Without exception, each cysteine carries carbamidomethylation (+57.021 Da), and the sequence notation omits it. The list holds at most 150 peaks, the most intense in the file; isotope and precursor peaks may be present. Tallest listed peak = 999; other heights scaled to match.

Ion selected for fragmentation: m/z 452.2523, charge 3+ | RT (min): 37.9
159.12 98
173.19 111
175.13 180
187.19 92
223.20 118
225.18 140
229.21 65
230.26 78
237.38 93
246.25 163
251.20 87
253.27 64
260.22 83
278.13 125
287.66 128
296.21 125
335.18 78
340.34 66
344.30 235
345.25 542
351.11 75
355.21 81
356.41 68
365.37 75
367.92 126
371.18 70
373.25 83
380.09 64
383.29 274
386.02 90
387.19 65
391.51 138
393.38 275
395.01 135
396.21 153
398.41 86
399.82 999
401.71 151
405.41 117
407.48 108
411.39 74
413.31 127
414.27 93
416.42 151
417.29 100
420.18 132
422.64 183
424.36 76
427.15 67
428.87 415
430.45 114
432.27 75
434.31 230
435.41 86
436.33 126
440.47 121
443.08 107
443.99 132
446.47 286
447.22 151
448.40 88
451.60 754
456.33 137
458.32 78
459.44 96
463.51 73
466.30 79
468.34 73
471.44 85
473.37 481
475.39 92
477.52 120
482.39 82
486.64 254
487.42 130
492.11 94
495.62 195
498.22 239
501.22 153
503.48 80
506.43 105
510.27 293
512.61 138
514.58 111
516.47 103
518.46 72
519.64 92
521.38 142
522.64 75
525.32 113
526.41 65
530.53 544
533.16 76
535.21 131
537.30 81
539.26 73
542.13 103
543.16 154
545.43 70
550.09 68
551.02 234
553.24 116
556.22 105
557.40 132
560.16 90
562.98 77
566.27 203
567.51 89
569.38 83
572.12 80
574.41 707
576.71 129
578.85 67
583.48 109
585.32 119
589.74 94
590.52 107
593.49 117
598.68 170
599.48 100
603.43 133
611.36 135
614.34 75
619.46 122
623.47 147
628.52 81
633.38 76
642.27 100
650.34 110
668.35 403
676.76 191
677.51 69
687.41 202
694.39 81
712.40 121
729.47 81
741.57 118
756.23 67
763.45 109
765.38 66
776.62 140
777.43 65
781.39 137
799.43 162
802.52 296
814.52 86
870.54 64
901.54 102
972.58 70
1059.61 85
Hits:
1) ASHSAVDITKVAR, confident, 99%
Mass error: -1.0 ppm; Cleavages seen: 12 of 12; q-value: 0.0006; Protein: Gephyrin isoform X1 (GPHN, A0ABM5F9V6); Residues: 494-506
Fragment assignments: b2 = 159.12, y1 = 175.13, y2-NH3 = 229.21, y2 = 246.25, b3-H2O = 278.13, b3 = 296.21, y6²⁺ = 344.30, y3 = 345.25, b4 = 383.29, y11³⁺ = 399.82, y12³⁺ = 428.87, y4-NH3 = 456.33, y4 = 473.37, y10²⁺ = 530.53, b6 = 553.24, y5-NH3 = 557.40, y5 = 574.41, b7 = 668.35, y6 = 687.41, b8 = 781.39, y7 = 802.52, y8 = 901.54, y9 = 972.58, y10 = 1059.61

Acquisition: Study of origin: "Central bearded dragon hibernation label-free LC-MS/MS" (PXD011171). Origin (species): Pogona vitticeps. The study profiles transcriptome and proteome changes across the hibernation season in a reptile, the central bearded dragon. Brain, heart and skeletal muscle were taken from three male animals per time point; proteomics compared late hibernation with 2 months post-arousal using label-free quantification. Tissue homogenized in RIPA buffer with protease inhibitors, trypsin digestion, nanoLC C18 60 min gradient, Orbitrap Fusion Lumos positive DDA, HCD with ion-trap MS2, label-free quantification, Mascot search. The peptides come from proteins digested with trypsin. Spectra were acquired on Orbitrap Fusion Lumos. Fragments were measured at unit resolution, so match them within 0.5 m/z.